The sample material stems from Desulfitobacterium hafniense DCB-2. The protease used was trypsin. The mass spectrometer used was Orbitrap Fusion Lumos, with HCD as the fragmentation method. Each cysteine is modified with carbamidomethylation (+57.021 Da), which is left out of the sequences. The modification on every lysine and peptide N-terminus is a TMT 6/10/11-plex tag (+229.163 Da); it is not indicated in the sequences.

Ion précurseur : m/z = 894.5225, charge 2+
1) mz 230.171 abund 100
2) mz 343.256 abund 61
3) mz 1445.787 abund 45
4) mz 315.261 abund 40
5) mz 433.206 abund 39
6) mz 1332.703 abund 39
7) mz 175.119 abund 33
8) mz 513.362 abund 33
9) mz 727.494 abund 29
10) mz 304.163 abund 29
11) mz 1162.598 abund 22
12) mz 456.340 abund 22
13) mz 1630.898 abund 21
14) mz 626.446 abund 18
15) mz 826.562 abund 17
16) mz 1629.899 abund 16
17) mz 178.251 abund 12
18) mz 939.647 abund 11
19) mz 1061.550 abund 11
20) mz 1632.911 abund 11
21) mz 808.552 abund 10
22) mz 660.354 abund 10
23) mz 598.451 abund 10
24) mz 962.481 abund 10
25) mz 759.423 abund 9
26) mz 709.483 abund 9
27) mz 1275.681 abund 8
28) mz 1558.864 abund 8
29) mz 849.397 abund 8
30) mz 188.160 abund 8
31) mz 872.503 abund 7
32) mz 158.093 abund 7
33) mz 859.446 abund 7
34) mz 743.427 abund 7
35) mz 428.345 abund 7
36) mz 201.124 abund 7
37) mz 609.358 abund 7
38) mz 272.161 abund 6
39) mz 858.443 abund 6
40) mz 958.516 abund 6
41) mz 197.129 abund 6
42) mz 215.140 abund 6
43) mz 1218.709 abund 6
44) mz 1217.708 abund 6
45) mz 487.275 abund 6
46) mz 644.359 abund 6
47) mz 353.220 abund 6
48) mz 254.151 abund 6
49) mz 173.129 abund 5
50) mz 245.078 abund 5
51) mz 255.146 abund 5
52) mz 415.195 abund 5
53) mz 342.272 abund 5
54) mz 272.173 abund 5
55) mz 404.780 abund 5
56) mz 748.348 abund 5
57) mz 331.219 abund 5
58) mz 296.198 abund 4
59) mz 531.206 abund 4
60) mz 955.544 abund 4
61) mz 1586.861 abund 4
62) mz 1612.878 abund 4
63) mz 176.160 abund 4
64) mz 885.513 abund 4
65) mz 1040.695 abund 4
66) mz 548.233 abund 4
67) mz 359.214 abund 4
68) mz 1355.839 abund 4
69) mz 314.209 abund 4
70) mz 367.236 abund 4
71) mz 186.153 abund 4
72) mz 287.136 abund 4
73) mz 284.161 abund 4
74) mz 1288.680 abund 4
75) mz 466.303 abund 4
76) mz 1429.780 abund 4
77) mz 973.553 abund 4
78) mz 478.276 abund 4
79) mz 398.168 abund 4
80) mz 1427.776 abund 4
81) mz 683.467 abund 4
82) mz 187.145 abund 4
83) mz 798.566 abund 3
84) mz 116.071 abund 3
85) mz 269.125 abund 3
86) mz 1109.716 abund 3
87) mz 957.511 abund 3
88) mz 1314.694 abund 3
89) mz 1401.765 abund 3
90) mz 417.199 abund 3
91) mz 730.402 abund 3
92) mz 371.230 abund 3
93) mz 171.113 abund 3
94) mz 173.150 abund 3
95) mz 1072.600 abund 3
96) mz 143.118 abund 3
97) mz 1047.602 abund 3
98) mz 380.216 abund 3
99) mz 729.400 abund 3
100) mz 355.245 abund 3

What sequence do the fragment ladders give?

Precursor (2+) at m/z 894.5225: neutral mass 1787.030 Da.

From a start of water plus a proton (19.018), the y ions read from the C-terminal end:
y1 175.119: +156.101 = R
y2 304.163: +129.044 = E
y3 433.206: +129.043 = E
y4 548.233: +115.027 = D
y6 748.348: +200.115 = possibly L/I + S, or T + V
y7 849.397: +101.049 = T
y8 962.481: +113.084 = L/I
y9 1061.550: +99.069 = V
y10 1162.598: +101.048 = T
y11 1275.681: +113.083 = L/I
y12 1332.703: +57.022 = G
y13 1445.787: +113.084 = L/I
Last y ion to MH+: 342.25 = L/I with the terminal +229.16

Stepping through the b ions from the N-terminus, beginning from a proton (1.007):
b1 343.256: +342.249 = L/I with the terminal +229.16
b2 456.340: +113.084 = L/I
b3 513.362: +57.022 = G
b4 626.446: +113.084 = L/I
b5 727.494: +101.048 = T
b6 826.562: +99.068 = V
b7 939.647: +113.085 = L/I
b8 1040.695: +101.048 = T
b ion 1355.839: +315.144 = a gap that this step does not resolve
MH+ minus water minus the last b ion: 414.19 = a gap that this step does not resolve

Sequence with mass gaps: LLGLTVLT<gap 200.115>DEER. I and L are not distinguished.

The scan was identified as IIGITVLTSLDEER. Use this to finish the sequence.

The gap of 200.115 is SL, calculated 200.116.
The peptide's calculated mass is 1787.024 Da.

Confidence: 99%
Fragment annotation: 175.12: y1; 304.16: y2; 433.21: y3; 548.23: y4; 748.35: y6; 849.40: y7; 962.48: y8; 1061.55: y9; 1162.60: y10; 1275.68: y11; 1332.70: y12; 1445.79: y13; 343.26: b1; 456.34: b2; 513.36: b3; 626.45: b4; 727.49: b5; 826.56: b6; 939.65: b7; 1040.70: b8; 1355.84: b11; 158.09: y1-NH3; 287.14: y2-NH3; 415.20: y3-H2O; 531.21: y4-NH3; 1314.69: y12-H2O; 1427.78: y13-H2O; 709.48: b5-H2O; 808.55: b6-H2O; 1109.72: b9-H2O; 315.26: a1; 428.35: a2; 598.45: a4; 798.57: a6; 885.51: p-H2O^2; 143.12: internal IG-CO; 171.11: internal IG; 173.13: internal TV-CO; 187.15: internal IT-CO; 197.13: internal IT-H2O; 201.12: internal TV; 215.14: internal IT; 245.08: internal DE; 254.15: internal GIT-H2O; 272.16: internal GIT; 296.20: internal ITV-H2O; 314.21: internal ITV; 371.23: internal GITV; 417.20: internal TSLD; 230.17: cleaved tag